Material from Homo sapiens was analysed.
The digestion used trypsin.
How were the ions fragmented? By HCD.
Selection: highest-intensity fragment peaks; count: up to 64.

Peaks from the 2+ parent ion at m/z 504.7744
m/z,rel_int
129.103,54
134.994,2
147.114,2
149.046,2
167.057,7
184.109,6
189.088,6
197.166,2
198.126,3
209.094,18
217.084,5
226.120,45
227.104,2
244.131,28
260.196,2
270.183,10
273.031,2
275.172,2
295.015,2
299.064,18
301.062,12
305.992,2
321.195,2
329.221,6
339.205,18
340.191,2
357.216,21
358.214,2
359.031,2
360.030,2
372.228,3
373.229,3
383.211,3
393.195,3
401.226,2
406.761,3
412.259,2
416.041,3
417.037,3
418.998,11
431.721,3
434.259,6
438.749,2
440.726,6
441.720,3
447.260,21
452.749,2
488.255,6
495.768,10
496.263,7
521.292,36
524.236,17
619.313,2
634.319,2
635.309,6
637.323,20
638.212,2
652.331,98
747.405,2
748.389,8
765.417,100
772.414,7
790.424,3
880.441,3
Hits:
1) DKLMSMRK	near certain
Mods: none
Mass error: +8.6 ppm
Backbone bonds with an ion: 6 of 7
Protein match: Cilia- and flagella-associated protein 36 (CFAP36, Q96G28)
Species: Homo sapiens
Stretches of unproven order: M6-R7
Fragment matches:
129.103 → y1-H2O
147.114 → y1
226.120 → b2-H2O
227.104 → b2-NH3
244.131 → b2
329.221 → a3
339.205 → b3-H2O
340.191 → b3-NH3
357.216 → b3
373.229 → internal-KLM
383.211 → y6++
431.721 → b7++
434.259 → y3
438.749 → y7-NH3++
447.260 → y7++
488.255 → b4
495.768 → precursor-H2O++
496.263 → precursor-NH3++
521.292 → y4
634.319 → y5-H2O
635.309 → y5-NH3
652.331 → y5
747.405 → y6-H2O
748.389 → y6-NH3
765.417 → y6